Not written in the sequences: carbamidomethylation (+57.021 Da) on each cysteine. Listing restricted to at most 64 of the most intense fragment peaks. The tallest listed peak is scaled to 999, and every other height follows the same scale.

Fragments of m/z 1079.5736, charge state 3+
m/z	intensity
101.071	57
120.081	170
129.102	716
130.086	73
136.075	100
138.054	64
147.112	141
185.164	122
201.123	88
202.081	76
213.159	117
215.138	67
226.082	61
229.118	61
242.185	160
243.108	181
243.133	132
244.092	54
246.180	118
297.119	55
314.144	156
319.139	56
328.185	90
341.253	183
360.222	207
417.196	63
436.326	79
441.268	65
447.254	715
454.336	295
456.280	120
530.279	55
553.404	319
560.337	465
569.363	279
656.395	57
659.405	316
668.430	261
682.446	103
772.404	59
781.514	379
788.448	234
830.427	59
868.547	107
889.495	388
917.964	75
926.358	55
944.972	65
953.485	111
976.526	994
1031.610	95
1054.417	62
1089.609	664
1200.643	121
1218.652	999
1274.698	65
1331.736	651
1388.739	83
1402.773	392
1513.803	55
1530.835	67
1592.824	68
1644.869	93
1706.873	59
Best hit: VLKLVDISYGGENGFNQAIELSTEVLSNVK
Confidence in the match: 99%
Modifications: none
Molecular formula: C144H234N36O48
Bond coverage: 25 of 29
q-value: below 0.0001
Protein: Eukaryotic peptide chain release factor subunit 1 (ETF1, P62495)
Residues: 250-279
Organism: Homo sapiens
Precursor neutral mass: 3235.699 Da
Order not shown by the fragments: V1-L2, G10-E12, G14-F15
Peak annotations:
| m/z | ion |
|---|---|
| 101.071 | imm Q |
| 120.081 | imm F |
| 129.102 | y1-H2O |
| 130.086 | y1-NH3 |
| 136.075 | imm Y |
| 147.112 | y1 |
| 185.164 | a2 |
| 201.123 | int. IS |
| 202.081 | int. SN |
| 213.159 | b2 |
| 215.138 | int. IE-CO |
| 226.082 | int. EN-H2O |
| 229.118 | int. DI |
| 242.185 | int. LK |
| 243.108 | int. NQ |
| 243.133 | int. IE |
| 244.092 | int. EN |
| 246.180 | y2 |
| 314.144 | int. NQA |
| 319.139 | int. NGF |
| 328.185 | int. LVD |
| 341.253 | b3 |
| 360.222 | y3 |
| 417.196 | int. STEV |
| 436.326 | b4-H2O |
| 441.268 | int. LVDI |
| 447.254 | y4 |
| 454.336 | b4 |
| 456.280 | int. KLVD |
| 553.404 | b5 |
| 560.337 | y5 |
| 659.405 | y6 |
| 668.430 | b6 |
| 781.514 | b7 |
| 788.448 | y7 |
| 868.547 | b8 |
| 889.495 | y8 |
| 917.964 | b17++ |
| 944.972 | b18-NH3++ |
| 953.485 | b18++ |
| 976.526 | y9 |
| 1031.610 | b9 |
| 1089.609 | y10 |
| 1200.643 | y11-H2O |
| 1218.652 | y11 |
| 1274.698 | b12 |
| 1331.736 | y12 |
| 1388.739 | b13 |
| 1402.773 | y13 |
| 1513.803 | y14-NH3 |
| 1530.835 | y14 |
| 1592.824 | b15 |
| 1644.869 | y15 |
| 1706.873 | b16 |

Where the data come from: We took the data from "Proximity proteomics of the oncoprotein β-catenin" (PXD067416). Taxon: Homo sapiens. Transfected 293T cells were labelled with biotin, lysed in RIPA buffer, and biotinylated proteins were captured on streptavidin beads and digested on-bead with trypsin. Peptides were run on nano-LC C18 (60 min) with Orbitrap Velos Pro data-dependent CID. Sample details: strain: HEK293T; material: cells, streptavidin pull-down of biotinylated proteins; treatment: biotin; dose: 500 µM biotin; time: 3 h biotin labelling; medium: DMEM with 10% fetal bovine serum. Digest: trypsin. Acquired on LTQ Orbitrap Velos with HCD.